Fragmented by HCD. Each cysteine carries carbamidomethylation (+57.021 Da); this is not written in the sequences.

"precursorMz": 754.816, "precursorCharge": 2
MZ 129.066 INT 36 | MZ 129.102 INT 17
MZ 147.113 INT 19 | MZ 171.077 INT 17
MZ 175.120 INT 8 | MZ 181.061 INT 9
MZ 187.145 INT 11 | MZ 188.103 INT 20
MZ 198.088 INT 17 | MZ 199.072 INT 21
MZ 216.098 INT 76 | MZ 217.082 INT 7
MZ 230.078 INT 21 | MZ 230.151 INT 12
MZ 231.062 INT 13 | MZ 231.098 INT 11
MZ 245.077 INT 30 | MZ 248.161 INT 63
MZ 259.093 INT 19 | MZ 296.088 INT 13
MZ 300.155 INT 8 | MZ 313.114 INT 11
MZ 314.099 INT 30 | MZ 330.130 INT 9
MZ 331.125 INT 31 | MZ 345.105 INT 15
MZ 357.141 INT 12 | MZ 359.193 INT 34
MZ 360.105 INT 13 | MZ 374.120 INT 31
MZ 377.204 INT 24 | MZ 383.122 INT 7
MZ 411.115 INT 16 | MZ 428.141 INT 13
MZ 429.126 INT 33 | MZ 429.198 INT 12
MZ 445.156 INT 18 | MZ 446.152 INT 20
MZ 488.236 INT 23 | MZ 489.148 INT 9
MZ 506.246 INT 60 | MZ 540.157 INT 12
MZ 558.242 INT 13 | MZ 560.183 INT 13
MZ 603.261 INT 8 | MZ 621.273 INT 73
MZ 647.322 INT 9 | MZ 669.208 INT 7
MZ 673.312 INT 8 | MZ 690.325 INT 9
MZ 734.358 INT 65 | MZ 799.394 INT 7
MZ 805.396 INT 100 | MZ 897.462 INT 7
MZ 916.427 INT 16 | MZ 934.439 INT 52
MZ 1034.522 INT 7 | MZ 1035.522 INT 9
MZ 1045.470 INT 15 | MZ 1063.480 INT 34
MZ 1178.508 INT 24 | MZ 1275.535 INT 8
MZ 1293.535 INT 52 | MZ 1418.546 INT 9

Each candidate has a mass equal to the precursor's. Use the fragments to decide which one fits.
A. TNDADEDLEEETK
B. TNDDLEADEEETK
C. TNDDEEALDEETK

Candidate C. Compare the matched b and y ions: 8 for A, 10 for B and 14 for C.

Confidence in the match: firm
Fragment ions:
- y1, 147.113
- y2, 248.161
- y3, 377.204
- y4, 506.246
- y5, 621.273
- y6, 734.358
- y7, 805.396
- y8, 934.439
- y9, 1063.480
- y10, 1178.508
- y11, 1293.535
- b2, 216.098
- b3, 331.125
- b4, 446.152
- y1-H2O, 129.102
- y2-H2O, 230.151
- y3-H2O, 359.193
- y4-H2O, 488.236
- y5-H2O, 603.261
- y8-H2O, 916.427
- y9-H2O, 1045.470
- y11-H2O, 1275.535
- b2-H2O, 198.088
- b2-NH3, 199.072
- b3-H2O, 313.114
- b3-NH3, 314.099
- b4-H2O, 428.141
- b4-NH3, 429.126
- a2, 188.103
- int(DE-CO), 217.082
- int(ND), 230.078
- int(DD), 231.062
- int(ET), 231.098
- int(DE), 245.077
- int(EE), 259.093
- int(ALD), 300.155
- int(EEA), 330.130
- int(NDD), 345.105
- int(DDE), 360.105
- int(DEE), 374.120
- int(EALD), 429.198
- int(DEEA), 445.156
- int(DDEE), 489.148